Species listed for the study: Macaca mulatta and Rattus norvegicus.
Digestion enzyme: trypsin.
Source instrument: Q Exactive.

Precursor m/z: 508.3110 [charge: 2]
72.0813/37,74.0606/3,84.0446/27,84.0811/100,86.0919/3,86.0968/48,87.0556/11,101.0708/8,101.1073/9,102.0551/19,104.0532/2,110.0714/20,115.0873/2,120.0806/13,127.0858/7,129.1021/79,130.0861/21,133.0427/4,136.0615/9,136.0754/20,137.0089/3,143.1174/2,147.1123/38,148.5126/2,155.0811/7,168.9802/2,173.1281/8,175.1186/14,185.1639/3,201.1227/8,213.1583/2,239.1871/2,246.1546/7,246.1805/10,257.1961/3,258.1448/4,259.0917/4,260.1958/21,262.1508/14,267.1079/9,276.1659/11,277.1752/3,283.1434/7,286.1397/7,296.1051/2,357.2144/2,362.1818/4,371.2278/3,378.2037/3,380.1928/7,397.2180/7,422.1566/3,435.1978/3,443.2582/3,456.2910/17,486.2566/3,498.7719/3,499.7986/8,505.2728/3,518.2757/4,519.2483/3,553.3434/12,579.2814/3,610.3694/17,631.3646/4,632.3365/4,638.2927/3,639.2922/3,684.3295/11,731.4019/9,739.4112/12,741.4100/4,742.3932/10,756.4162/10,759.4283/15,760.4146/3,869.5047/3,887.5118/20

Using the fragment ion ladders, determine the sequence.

Precursor at m/z 508.3110 and 2+, hence neutral mass 1014.607 Da.

y series read C-terminus first; origin at water plus a proton (19.018):
y1 147.1123: +128.0945 = K
y2 260.1958: +113.0835 = L/I
y4 518.2757: +258.0799 = a gap consistent with E + E
y5 631.3646: +113.0889 = L/I
y6 759.4283: +128.0637 = Q
y7 887.5118: +128.0835 = K
From the final y ion to the full peptide (MH+): 128.10 = K

In the b series, reading runs from the N-terminus and begins at a proton (1.007):
b2 257.1961: +256.1888 = a gap consistent with K + K
b? 756.4162: +499.2201 = a gap of unknown composition
b? 869.5047: +113.0885 = L/I
How far from the last b ion to MH+ minus water? 128.10 = K

What the steps support is KKQL[258.0799]LK; they leave the rest open. Leu and Ile weigh the same, so both are written L.

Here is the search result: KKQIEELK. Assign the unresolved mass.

258.0799: EE, 258.085 by calculation
The peptide's calculated mass is 1014.607 Da.

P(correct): 99%
Fragment annotation:
147.1123: y1
260.1958: y2
518.2757: y4
631.3646: y5
759.4283: y6
887.5118: y7
257.1961: b2
756.4162: b6
869.5047: b7
129.1021: y1-H2O
130.0861: y1-NH3
371.2278: y3-H2O
741.4100: y6-H2O
742.3932: y6-NH3
239.1871: b2-H2O
101.1073: a1
499.7986: parent-NH3^2+
84.0446: immonium E-H2O
84.0811: immonium K-NH3
86.0968: immonium L/I
101.0708: immonium Q
102.0551: immonium E